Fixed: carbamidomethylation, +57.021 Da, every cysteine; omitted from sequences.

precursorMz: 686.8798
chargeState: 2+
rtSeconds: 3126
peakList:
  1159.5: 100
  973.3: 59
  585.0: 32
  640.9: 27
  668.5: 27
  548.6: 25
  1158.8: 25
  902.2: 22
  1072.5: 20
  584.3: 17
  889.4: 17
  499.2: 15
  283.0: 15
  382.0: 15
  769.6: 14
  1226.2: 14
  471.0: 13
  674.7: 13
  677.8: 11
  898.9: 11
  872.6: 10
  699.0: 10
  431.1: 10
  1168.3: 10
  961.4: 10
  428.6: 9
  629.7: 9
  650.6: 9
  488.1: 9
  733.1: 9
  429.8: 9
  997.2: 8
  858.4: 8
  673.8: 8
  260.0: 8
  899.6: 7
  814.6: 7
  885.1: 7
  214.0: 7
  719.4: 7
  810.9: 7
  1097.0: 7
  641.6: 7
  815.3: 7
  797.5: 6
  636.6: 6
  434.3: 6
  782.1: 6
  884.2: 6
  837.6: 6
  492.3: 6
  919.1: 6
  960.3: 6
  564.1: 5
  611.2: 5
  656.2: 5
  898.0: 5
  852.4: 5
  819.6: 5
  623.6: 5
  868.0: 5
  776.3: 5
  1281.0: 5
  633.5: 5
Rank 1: NVSVADIWEVLK
ID confidence: 0.99
Formula: C63H101N15O19 | Precursor mass error: +3.8 ppm | Explained intensity: 40% | Bonds covered: 8 of 11 | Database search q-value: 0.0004 | Source protein: Aspartate-semialdehyde dehydrogenase (asd, A0A2T5IRF1) | Position in protein: 262-273 | Precursor neutral mass: 1371.745 Da
Peaks accounted for: 1159.5 -> y10 | 973.3 -> y8 | 902.2 -> y7 | 1072.5 -> y9 | 283.0 -> b3-H2O | 382.0 -> b4-H2O | 471.0 -> b5 | 677.8 -> p-H2O(2+) | 699.0 -> b7 | 629.7 -> y11(2+) | 488.1 -> y4 | 997.2 -> b9-NH3 | 260.0 -> y2 | 214.0 -> b2 | 884.2 -> y7-H2O | 656.2 -> y5-H2O

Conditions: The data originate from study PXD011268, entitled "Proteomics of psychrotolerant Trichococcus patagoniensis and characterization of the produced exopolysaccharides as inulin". Organism(s): Trichococcus patagoniensis. Conditions of this sample: strain: DSM 18806T; material: cells; treatment: growth at 0 °C; extract: French press lysate, in-gel tryptic digest; fraction: gel slice c. Proteins were cut into peptides with trypsin. Fragmentation: CID; instrument: LTQ Orbitrap. Fragment tolerance: 0.5 m/z.